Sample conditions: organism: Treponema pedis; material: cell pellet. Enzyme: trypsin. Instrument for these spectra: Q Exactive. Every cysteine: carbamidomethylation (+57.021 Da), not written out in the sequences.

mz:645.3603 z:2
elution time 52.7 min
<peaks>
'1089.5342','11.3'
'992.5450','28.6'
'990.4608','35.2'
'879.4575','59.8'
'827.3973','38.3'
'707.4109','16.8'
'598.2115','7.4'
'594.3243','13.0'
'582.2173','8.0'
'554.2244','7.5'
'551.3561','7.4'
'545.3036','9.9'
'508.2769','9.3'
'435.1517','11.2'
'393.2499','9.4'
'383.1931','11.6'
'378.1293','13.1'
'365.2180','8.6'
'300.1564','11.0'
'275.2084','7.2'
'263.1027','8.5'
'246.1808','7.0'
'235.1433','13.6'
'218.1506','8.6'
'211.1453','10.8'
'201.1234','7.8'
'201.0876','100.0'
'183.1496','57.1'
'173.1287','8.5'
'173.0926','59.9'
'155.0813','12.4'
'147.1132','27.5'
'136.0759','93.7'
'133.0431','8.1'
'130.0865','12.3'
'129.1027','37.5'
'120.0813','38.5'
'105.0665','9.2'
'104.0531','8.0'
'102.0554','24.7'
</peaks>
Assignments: 879.4575: y9 | 120.0813: Imm-F | 129.1027: y1-H2O | 992.5450: y10 | 147.1132: y1 | 707.4109: y7 | 594.3243: y6 | 130.0865: y1-NH3 | 383.1931: internal PIGD | 545.3036: y11²⁺ | 393.2499: b4-H2O | 365.2180: y3 | 218.1506: y2 | 173.1287: a2 | 201.1234: b2
Interpretation: LSPIGDIGTAFAK
Match confidence: firm
Monoisotopic mass: 1288.7027 Da; Share of listed intensity explained: 34%; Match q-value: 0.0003; Precursor neutral mass: 1288.706 Da; Residues the ladder does not order: L1-S2, G5-D6, G8-A10
Likely interfering peptide: AEVYGFDDFVK, charge 2, m/z 645.31; its peaks: 201.0876: b2 | 246.1808: y2 | 300.1564: b3 | 508.2769: y4 | 827.3973: y7 | 990.4608: y8 | 1089.5342: y9